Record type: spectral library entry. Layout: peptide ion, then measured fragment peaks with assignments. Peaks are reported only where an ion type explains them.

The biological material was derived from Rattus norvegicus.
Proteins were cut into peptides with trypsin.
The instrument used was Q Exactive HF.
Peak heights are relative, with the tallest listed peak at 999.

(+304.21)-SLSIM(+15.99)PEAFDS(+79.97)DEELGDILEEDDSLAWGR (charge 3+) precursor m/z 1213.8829
120.081 → 201 = F immonium | 175.119 → 169 = y1+ | 232.140 → 386 = y2+
418.220 → 211 = y3+ | 489.257 → 230 = y4+ | 505.330 → 153 = b2+
592.362 → 273 = b3+ | 687.435 → 169 = b4-H2O+ | 689.372 → 224 = y6+
705.446 → 610 = b4+ | 788.486 → 193 = b5-CH4SO+ | 804.400 → 160 = y7+
852.481 → 999 = b5+ | 919.426 → 177 = y8+ | 1048.466 → 223 = y9+
1078.578 → 209 = b7+ | 1149.614 → 221 = b8+ | 1177.510 → 417 = y10+
1290.590 → 413 = y11+ | 1575.723 → 342 = y14+
Confidence: secure

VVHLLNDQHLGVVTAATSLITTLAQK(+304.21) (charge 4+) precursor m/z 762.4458
110.071 → 260 = H immonium | 305.214 → 96 = tag ion | 336.202 → 322 = b3+
449.286 → 169 = b4+ | 451.319 → 841 = y1+ | 561.368 → 139 = y2-H2O+
562.351 → 256 = y2-NH3+ | 579.377 → 675 = y2+ | 633.388 → 91 = y3-NH3+
650.415 → 999 = y3+ | 791.439 → 136 = b7+ | 864.545 → 140 = y5+
965.594 → 142 = y6+ | 1056.557 → 184 = b9+ | 1169.640 → 157 = b10+
1226.661 → 404 = b11+ | 1325.729 → 583 = b12+ | 1424.798 → 539 = b13+
1507.835 → 696 = b14-H2O+ | 1525.846 → 484 = b14+ | 1578.872 → 968 = b15-H2O+
1596.883 → 639 = b15+ | 1667.919 → 943 = b16+ | 1750.955 → 675 = b17-H2O+
1768.964 → 287 = b17+ | 1837.988 → 588 = b18-H2O+ | 1855.996 → 117 = b18+
1951.071 → 259 = b19-H2O+
Confidence: secure